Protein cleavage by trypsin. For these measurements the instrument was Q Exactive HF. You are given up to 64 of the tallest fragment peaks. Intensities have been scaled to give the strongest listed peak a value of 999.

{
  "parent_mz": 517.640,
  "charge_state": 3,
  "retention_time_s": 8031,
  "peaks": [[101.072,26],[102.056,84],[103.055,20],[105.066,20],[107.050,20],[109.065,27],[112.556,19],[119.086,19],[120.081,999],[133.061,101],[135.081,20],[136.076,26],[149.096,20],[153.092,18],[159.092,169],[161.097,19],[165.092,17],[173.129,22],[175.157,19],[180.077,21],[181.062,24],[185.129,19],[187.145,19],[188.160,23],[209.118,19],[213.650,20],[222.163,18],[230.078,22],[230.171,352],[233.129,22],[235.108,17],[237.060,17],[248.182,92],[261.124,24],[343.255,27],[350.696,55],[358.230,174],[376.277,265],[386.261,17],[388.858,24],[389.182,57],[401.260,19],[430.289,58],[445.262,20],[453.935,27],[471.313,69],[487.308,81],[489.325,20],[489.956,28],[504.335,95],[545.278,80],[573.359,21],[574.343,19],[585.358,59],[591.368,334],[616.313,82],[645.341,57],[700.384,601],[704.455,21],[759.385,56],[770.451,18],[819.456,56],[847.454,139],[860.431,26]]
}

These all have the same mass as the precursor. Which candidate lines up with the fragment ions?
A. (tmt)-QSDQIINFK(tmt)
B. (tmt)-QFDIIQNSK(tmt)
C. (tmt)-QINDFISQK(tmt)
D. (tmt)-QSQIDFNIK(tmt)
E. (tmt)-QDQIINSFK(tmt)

C, sequence (tmt)-QINDFISQK(tmt). Matched ions (b and y): 3 for A, 2 for B, 9 for C, 3 for D and 2 for E.

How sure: secure, 99%
Marked peaks: 376.277 y1, 504.335 y2, 591.368 y3, 704.455 y4, 358.230 b1, 471.313 b2, 585.358 b3, 700.384 b4, 847.454 b5, 487.308 y2-17, 573.359 y3-18, 574.343 y3-17, 819.456 a5, 230.078 int ND, 101.072 imm Q, 120.081 imm F, 230.171 intact tag